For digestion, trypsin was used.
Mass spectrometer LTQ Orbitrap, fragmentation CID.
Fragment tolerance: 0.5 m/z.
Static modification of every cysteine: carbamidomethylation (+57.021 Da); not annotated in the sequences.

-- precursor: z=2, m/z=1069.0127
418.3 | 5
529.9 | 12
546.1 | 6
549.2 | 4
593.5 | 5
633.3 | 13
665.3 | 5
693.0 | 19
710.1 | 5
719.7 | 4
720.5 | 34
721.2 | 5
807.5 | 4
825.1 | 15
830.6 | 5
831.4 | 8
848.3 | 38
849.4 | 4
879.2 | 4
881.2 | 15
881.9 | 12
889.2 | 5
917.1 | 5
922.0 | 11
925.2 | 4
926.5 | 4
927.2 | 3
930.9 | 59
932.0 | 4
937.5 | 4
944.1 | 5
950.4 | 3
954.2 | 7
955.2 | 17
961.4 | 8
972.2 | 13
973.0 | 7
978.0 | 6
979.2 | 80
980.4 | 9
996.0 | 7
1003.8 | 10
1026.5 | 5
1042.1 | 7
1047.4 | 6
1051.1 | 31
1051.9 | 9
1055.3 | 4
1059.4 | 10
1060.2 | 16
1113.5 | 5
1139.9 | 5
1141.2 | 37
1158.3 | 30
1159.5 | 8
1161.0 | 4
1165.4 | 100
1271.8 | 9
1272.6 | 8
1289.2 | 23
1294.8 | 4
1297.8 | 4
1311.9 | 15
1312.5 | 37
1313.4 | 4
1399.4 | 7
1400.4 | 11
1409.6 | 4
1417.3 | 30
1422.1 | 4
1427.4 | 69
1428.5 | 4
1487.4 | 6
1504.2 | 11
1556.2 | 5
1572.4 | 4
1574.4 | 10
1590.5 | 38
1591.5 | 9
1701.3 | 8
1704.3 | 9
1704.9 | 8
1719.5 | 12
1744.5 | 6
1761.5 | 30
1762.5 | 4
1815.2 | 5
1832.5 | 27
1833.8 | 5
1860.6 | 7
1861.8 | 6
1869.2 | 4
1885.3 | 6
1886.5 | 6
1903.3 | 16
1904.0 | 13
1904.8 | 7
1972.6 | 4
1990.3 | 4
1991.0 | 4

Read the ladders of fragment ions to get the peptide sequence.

The neutral mass of the precursor (m/z 1069.0127, 2+) is 2136.011 Da.

y series, read from the C-terminus, starting from water plus a proton (19.018):
y 546.1: +527.1 = an unassigned stretch
y 633.3: +87.2 = S
y 720.5: +87.2 = S
y 848.3: +127.8 = K/Q
y 979.2: +130.9 = M
y 1165.4: +186.2 = W
y 1312.5: +147.1 = F
y 1427.4: +114.9 = D
y 1590.5: +163.1 = Y
y 1704.3: +113.8 = N
y 1761.5: +57.2 = G
y 1860.6: +99.1 = V
Spacing between the final y ion and MH+: 276.4 = a gap that could be E + F, or E + M(+15.99), or L/I + Y

b series, N-terminal residue first, counted from a proton (1.007):
b 710.1: +709.1 = an unassigned stretch
b 825.1: +115.0 = D
b 972.2: +147.1 = F
b 1158.3: +186.1 = W
b 1289.2: +130.9 = M
b 1417.3: +128.1 = K/Q
b 1719.5: +302.2 = an unassigned stretch
b 1832.5: +113.0 = L/I
Interval from the last b ion to the full peptide (MH+ less H2O): 286.5 = an unassigned stretch

Given the precursor mass, the b ion at 1719.5 and the y ion at 546.1 break bonds that are 127.6 apart: K/Q

Putting the steps together: (276.4 Da)VGNYDFWM(K/Q)SS(K/Q)L(286.5 Da). This is not a full sequence. Any L could be I.

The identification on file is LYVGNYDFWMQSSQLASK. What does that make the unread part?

LY accounts for the 276.4 gap (calc. 276.147).
ASK accounts for the 286.5 gap (calc. 286.164).
The peptide's calculated mass is 2135.999 Da.

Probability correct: 99%
Fragment annotation:
  529.9 b5-NH3
  546.1 y5
  633.3 y6
  693.0 b6-NH3
  710.1 b6
  720.5 y7
  825.1 b7
  848.3 y8
  849.4 y8 13C
  881.2 y15(2+)
  930.9 y16(2+)
  944.1 a8
  954.2 b8-H2O
  955.2 b8-NH3
  972.2 b8
  979.2 y9
  1141.2 b9-NH3
  1158.3 b9
  1165.4 y10
  1289.2 b10
  1312.5 y11
  1313.4 y11 13C
  1399.4 b11-H2O
  1400.4 b11-NH3
  1409.6 y12-H2O
  1417.3 b11
  1427.4 y12
  1428.5 y12 13C
  1487.4 b12-NH3
  1572.4 y13-H2O
  1574.4 b13-NH3
  1590.5 y13
  1704.3 y14
  1719.5 b14
  1744.5 y15-NH3
  1761.5 y15
  1762.5 y15 13C
  1832.5 b15
  1860.6 y16
  1972.6 b17-H2O